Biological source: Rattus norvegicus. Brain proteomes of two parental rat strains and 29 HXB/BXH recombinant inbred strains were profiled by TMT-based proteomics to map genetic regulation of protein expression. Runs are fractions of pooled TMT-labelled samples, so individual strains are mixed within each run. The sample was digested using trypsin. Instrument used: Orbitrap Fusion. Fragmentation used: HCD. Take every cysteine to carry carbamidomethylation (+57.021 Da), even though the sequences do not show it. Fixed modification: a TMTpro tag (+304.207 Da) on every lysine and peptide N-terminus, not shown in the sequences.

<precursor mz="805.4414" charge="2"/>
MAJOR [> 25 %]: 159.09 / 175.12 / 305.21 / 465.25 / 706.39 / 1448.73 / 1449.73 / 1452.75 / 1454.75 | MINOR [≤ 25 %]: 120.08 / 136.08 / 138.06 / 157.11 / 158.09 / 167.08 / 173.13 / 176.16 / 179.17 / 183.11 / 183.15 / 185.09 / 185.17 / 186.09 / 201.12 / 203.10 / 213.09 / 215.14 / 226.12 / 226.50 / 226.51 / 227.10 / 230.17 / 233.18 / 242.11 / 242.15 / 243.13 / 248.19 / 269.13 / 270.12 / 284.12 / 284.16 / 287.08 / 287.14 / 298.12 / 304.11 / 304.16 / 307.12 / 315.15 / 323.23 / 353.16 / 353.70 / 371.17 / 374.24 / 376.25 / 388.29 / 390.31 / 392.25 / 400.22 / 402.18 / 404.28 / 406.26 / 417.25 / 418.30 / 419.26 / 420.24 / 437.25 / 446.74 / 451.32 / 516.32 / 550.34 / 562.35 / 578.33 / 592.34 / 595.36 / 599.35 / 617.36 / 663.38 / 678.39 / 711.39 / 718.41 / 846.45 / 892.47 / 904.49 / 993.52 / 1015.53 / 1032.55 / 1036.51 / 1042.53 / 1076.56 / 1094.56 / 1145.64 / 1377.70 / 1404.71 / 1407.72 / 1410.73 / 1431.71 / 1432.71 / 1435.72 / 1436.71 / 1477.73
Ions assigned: 175.12 (y1), 304.16 (y2), 417.25 (y3), 516.32 (y4), 617.36 (y5), 718.41 (y6), 904.49 (y7), 1032.55 (y8), 1145.64 (y9), 465.25 (b1), 578.33 (b2), 706.39 (b3), 892.47 (b4), 993.52 (b5), 1094.56 (b6), 157.11 (y1-H2O), 158.09 (y1-NH3), 287.14 (y2-NH3), 400.22 (y3-NH3), 599.35 (y5-H2O), 1015.53 (y8-NH3), 1076.56 (b6-H2O), 437.25 (a1), 550.34 (a2), 678.39 (a3), 173.13 (internal-TV-CO), 183.11 (internal-TV-H2O), 185.09 (internal-TT-H2O), 201.12 (internal-TV), 203.10 (internal-TT), 215.14 (internal-IE-CO), 242.15 (internal-LQ), 243.13 (internal-IE), 315.15 (internal-QW), 159.09 (imm(W)), 305.21 (intact tag)
Best candidate: CLQWTTVIER (confident)
Modifications: only the fixed ones
Error: +4.0 ppm
Intensity explained: 50%
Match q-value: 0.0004
Measured neutral mass: 1608.868 Da
Order not fixed by the main ion series: none